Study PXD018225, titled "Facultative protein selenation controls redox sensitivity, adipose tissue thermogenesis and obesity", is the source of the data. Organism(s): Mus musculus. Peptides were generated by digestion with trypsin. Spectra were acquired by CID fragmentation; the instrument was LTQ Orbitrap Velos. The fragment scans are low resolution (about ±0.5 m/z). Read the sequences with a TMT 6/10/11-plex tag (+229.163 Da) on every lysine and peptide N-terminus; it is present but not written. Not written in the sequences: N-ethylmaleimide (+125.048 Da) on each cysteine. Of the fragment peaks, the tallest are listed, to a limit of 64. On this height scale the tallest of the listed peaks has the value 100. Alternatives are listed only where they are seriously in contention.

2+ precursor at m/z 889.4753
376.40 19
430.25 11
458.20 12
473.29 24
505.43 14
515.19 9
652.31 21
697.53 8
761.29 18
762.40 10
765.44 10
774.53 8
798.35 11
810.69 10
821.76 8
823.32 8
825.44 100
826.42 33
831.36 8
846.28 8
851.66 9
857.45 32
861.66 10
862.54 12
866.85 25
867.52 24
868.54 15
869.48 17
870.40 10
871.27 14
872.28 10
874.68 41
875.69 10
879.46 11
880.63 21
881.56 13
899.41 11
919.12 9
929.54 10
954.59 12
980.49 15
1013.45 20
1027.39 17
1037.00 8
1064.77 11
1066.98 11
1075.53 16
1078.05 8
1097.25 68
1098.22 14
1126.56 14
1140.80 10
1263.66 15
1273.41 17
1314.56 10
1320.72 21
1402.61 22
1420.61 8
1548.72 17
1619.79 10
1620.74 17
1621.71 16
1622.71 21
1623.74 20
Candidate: CGPWTNLFEK (near certain)
Modifications: only the fixed ones | Elemental formula: C77[13C]8H126N16[15N]2O21S | Theoretical neutral mass: 1776.9275 Da | Bonds covered: 8 of 9 | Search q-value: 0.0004 | From protein: Lipid droplet-associated hydrolase (Ldah, Q8BVA5) | Location: 28-37 | Order not shown by the fragments: P3-W4
Explained peaks: 505.43 y2 | 652.31 y3 | 765.44 y4 | 879.46 y5 | 980.49 y6 | 1263.66 y8 | 1320.72 y9 | 458.20 b1 | 515.19 b2 | 798.35 b4 | 899.41 b5 | 1013.45 b6 | 1126.56 b7 | 1402.61 b9 | 430.25 a1 | 880.63 parent-H2O^2